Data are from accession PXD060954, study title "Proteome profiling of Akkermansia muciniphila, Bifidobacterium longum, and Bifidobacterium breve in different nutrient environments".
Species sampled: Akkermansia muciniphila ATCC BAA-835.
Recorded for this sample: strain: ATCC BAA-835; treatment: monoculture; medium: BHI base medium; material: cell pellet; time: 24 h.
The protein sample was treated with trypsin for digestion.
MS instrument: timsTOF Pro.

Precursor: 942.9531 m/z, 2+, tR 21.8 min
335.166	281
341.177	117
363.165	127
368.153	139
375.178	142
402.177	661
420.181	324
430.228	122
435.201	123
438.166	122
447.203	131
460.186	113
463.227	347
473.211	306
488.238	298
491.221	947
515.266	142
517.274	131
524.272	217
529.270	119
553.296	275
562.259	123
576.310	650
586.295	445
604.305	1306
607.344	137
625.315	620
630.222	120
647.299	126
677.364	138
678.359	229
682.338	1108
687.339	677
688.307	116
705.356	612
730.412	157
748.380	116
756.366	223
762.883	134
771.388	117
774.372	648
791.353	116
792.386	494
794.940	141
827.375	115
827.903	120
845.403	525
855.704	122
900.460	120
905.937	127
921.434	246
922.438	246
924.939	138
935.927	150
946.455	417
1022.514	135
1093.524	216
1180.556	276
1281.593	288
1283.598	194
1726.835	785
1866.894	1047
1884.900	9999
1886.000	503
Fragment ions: y4 at 524.27 | y5 +T at 625.32 | y6 +G at 682.34 | y7 +Y at 845.40 | y8 +T at 946.46 | y9 +F at 1093.52 | y10 +S at 1180.56 | y11 +T at 1281.59 | y16 at 1726.84 | b4 at 363.17 | b5 +G at 420.18 | b6 +A at 491.22 | b7 +L at 604.31 | b8 +T at 705.36 | b9 +S at 792.39 | b5-18 at 402.18 | b6-18 at 473.21 | b7-18 at 586.30 | b8-18 at 687.34 | b9-18 at 774.37 | b10-18 at 921.43 | b11-18 at 1022.51 | a6 at 463.23 | a7 at 576.31 | a8 at 677.36 | parent at 1884.90 | b10-18 isotope at 922.44
ID: ASGFGALTSFTYGTDYVK (99%)
PTMs: none; Theoretical neutral mass: 1883.8941 Da; Error: -1.3 ppm; Intensity explained: 77%; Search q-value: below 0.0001; Species: Akkermansia muciniphila; Measured neutral mass: 1883.892 Da